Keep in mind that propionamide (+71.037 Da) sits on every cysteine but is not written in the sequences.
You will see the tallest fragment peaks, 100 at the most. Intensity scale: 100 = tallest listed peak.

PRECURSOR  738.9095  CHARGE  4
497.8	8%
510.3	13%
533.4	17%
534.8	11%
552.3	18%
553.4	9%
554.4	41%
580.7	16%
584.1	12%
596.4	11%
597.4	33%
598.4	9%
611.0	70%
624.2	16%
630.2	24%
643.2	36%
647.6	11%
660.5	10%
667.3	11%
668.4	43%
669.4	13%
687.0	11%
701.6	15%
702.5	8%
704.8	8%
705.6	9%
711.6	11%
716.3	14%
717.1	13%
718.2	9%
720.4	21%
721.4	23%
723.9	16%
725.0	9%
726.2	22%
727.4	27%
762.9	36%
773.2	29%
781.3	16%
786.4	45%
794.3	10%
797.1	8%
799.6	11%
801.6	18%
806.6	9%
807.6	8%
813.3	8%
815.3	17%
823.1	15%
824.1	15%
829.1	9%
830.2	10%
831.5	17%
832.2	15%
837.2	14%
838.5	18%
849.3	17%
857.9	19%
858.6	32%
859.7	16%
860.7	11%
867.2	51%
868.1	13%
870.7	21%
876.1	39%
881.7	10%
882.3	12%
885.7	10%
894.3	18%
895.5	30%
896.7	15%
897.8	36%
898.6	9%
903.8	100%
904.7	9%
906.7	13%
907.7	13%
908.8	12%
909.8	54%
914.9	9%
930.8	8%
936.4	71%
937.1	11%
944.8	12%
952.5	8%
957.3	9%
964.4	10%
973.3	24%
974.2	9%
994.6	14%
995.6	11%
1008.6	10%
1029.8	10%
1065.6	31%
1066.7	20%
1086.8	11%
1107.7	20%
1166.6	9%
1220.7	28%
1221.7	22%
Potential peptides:
  IIAQERPDALLPNLGGQTGLNLASSLYK (99%)
Chemical formula: C131H218N36O41
Monoisotopic mass: 2951.6080 Da
Precursor mass error: +0.3 ppm
Explained intensity: 32%
Bond coverage: 15 of 27
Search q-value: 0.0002
Stretches of unproven order: A3-A9, P12-L14, S25-K28
Matched peaks:
y4 510.3
y5 597.4
y6 668.4
y8 895.5
y9 1008.6
y10 1065.6
y11 1166.6
y17++ 867.2
y26+++ 909.8
b9 994.6
b10 1107.7
b10++ 554.4
b11 1220.7
b11++ 611.0
b14++ 773.2
b15++ 801.6
b16++ 830.2
b21++ 1086.8
y5 isotope 598.4
y6 isotope 669.4
y8 isotope 896.7
y10 isotope 1066.7
b11 isotope 1221.7

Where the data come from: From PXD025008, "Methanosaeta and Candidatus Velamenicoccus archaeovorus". Experimental condition: run type: fraction series; organism: Methanosaeta and Candidatus Velamenicoccus archaeovorus (enrichment culture); material: cells; medium: methanogenic medium with limonene as carbon source; extract: 10 000 S pellet (10kS cells); fraction: gel slice 02. The proteins were cleaved with trypsin. Instrument = LTQ Orbitrap Velos; fragmentation = CID. The fragment scans are low resolution (about ±0.5 m/z).